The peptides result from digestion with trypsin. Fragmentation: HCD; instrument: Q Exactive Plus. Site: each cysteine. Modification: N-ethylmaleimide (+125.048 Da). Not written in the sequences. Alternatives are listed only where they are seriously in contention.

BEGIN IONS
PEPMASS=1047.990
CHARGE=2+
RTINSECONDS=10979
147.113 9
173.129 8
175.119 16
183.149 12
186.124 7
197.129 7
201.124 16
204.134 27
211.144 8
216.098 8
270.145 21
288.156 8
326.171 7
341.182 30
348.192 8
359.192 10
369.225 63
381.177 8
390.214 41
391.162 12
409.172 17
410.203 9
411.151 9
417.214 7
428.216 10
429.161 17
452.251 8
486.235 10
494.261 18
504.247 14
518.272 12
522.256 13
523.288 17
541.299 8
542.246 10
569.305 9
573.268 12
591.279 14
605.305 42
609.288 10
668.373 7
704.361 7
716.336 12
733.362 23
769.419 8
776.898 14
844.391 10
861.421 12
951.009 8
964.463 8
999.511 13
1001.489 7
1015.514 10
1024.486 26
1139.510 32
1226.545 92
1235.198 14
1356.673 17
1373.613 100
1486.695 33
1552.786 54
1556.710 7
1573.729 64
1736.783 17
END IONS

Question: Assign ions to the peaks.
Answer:
y1 147.11
y2 204.13
y3 390.21
y4 518.27
y5 605.31
y6 733.36
y7 861.42
y8 1024.49
y9 1139.51
y10 1226.55
y11 1373.61
y12 1486.70
y13 1573.73
y14 1736.78
b2 201.12
b3 288.16
b4 359.19
b5 522.26
b6 609.29
y2-H2O 186.12
y6-NH3 716.34
y7-NH3 844.39
y13-NH3 1556.71
b3-H2O 270.15
b4-H2O 341.18
b5-H2O 504.25
b6-H2O 591.28
b7-H2O 704.36
a2 173.13
a5 494.26
internal-QS 216.10
internal-SLF 348.19
internal-SSAY 409.17

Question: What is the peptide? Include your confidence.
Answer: LSSAYSLFSDYQQSQWGK
Match confidence: near certain, 99%

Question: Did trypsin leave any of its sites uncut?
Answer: Missed sites: 0.